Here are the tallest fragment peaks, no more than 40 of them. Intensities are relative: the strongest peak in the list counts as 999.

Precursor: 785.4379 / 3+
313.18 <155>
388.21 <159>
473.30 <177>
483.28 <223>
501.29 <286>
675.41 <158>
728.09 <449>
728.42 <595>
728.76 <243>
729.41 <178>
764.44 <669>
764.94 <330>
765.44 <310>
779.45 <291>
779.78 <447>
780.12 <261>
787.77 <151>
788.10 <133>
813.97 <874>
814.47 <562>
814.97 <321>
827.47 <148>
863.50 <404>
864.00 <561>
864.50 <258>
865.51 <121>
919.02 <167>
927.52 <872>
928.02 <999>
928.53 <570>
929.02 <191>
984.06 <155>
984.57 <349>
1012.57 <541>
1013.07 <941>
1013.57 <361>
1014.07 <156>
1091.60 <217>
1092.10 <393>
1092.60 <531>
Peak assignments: b4-H2O or y3-H2O = 313.18, b5 = 388.21, a6 = 473.30, b6-H2O = 483.28, b6 = 501.29, b20+++ or y19+++ = 675.41, b8 = 728.42, y14++ = 764.44, precursor-H2O+++ = 779.78, y15++ = 813.97, b9 = 827.47, y16++ = 863.50, y17++ = 928.02, y18++ = 984.57, y19++ or b20++ = 1012.57, y21++ = 1092.10
Interpretation: TASAGIQVVGDDLTVTNPKRIAK
Estimated confidence: 90%
Competing matches: nothing close
PTMs: none
Matched intensity: 44%
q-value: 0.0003
Protein: Alpha-enolase (ENO1, P06733)
Protein's organism: Homo sapiens
Neutral mass: 2353.292 Da
Order not fixed by the main ion series: T1-A2, S3-G5, G10-K23

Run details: Taxonomy: Homo sapiens. Conditions of this sample: material: neural retina; clinical group: healthy (no visual impairment). Protease for the digest: chymotrypsin. Mass spectrometer used: timsTOF Pro 2. Fragments were measured at unit resolution, so match them within 0.5 m/z.